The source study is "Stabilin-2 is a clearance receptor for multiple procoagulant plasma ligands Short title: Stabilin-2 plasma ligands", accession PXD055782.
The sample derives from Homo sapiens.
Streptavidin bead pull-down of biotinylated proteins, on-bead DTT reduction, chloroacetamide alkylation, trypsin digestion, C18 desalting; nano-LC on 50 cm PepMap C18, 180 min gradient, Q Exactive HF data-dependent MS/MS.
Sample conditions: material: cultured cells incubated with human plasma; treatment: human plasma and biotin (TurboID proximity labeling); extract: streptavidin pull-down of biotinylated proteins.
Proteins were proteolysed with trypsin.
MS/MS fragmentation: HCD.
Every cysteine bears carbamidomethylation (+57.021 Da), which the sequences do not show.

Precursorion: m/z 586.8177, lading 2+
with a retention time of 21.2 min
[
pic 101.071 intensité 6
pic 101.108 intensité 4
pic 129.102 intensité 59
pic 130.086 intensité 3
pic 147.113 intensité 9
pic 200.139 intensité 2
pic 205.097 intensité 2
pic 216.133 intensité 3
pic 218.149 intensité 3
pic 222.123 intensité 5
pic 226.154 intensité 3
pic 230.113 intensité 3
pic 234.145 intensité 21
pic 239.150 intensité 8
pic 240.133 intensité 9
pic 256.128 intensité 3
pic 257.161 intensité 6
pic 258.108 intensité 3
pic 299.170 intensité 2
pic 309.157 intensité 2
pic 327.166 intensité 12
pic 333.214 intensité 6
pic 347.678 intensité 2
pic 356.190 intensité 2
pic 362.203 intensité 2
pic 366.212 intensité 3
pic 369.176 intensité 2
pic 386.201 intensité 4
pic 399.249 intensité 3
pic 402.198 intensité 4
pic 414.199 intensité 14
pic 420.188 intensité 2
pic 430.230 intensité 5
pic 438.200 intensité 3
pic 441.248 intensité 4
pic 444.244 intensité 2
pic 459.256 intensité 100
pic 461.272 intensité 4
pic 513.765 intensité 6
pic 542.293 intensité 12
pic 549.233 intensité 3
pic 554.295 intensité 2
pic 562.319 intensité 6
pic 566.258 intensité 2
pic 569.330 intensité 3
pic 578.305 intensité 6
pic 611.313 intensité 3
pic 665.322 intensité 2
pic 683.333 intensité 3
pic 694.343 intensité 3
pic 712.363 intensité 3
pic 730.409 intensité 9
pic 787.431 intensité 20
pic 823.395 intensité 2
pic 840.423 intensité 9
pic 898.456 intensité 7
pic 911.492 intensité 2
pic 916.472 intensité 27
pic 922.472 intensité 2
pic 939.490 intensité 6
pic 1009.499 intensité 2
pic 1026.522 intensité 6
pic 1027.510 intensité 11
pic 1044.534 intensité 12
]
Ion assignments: y1 +K = 147.113; y2 +S = 234.145; y3 +V = 333.214; y4 +Q = 461.272; y5 +T = 562.319; y7 +PA = 730.409; y8 +G = 787.431; y9 +E = 916.472; y10 +Q = 1044.534; b2 +KQ = 257.161; b3 +E = 386.201; b6 +GPA = 611.313; b7 +T = 712.363; b8 +Q = 840.423; b9 +V = 939.490; b10 +S = 1026.522; b10^2+ = 513.765; y1-H2O = 129.102; y1-NH3 = 130.086; y2-H2O = 216.133; y4-NH3 = 444.244; y9-H2O = 898.456; y10-NH3 = 1027.510; b2-H2O = 239.150; b2-NH3 = 240.133; b3-NH3 = 369.176; b7-H2O^2+ = 347.678; b8-NH3 = 823.395; b10-NH3 = 1009.499; a1 = 101.108; a9 = 911.492; precursor-NH3^2+ = 578.305; int TQ = 230.113; int QE = 258.108; int GPAT = 327.166; immonium Q = 101.071
Top hit: KQEGPATQVSK
Reliability: 99%
Other possibilities: none
Mods: none | Calculated mass: 1171.6197 Da | Intensity explained: 61% | Organism: Homo sapiens | Residues the ladder does not order: P5-A6